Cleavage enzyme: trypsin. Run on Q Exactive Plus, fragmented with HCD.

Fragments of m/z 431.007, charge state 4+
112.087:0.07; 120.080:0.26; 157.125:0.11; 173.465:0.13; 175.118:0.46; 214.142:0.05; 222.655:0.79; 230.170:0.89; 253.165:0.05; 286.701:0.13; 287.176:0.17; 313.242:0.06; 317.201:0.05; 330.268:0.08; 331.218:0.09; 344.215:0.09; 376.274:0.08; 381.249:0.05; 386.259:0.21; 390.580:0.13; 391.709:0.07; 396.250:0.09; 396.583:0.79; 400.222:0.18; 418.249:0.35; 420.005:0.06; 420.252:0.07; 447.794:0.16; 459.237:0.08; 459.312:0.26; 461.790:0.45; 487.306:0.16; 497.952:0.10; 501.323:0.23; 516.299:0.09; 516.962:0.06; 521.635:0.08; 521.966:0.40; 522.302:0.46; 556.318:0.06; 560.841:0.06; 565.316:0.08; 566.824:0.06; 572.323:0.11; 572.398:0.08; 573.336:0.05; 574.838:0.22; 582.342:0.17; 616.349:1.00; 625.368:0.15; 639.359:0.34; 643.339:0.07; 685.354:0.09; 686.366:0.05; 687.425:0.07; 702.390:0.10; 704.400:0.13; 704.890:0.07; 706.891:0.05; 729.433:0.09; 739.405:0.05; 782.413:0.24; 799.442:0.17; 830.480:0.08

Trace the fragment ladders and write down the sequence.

Precursor record: m/z 431.007 | charge 4+ | neutral mass 1719.999 Da.

y series, C-terminal residue first, counted from water plus a proton (19.018):
y1 175.118: +156.100 = R
y2 331.218: +156.100 = R
y ion 702.390: +371.172 = residues left unassigned
y ion 799.442: +97.052 = P
Last y ion to MH+: 921.56 = residues left unassigned

b series | from N-terminus | start H+ (1.007):
b1 317.201: +316.194 = S with the terminal +229.16
b2 418.249: +101.048 = T
b3 565.316: +147.067 = F

b 565.316 plus y 799.442 differs from the neutral mass plus two protons by 357.26 = K(+229.16)

These steps get as far as (tmt)-STFK(tmt)P{371.172}RR, leaving the gaps open.

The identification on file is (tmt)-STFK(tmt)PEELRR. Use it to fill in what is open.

Gap 371.172 -> EEL (371.169)
Its calculated mass is 1720.004 Da, and the precursor gives 1719.999.

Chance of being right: 99%
Assigned peaks: 112.087 Imm-R-NH3, 120.080 Imm-F, 175.118 y1, 214.142 y3-NH3^2, 222.655 y3^2, 230.170 tag ion, 287.176 y4^2, 317.201 b1, 331.218 y2, 391.709 y6-NH3^2, 400.222 y6^2, 418.249 b2, 461.790 b4^2, 516.299 b9^3, 556.318 y4-NH3, 565.316 b3, 574.838 b6^2, 639.359 b7^2, 685.354 y5-NH3, 702.390 y5, 782.413 y6-NH3, 799.442 y6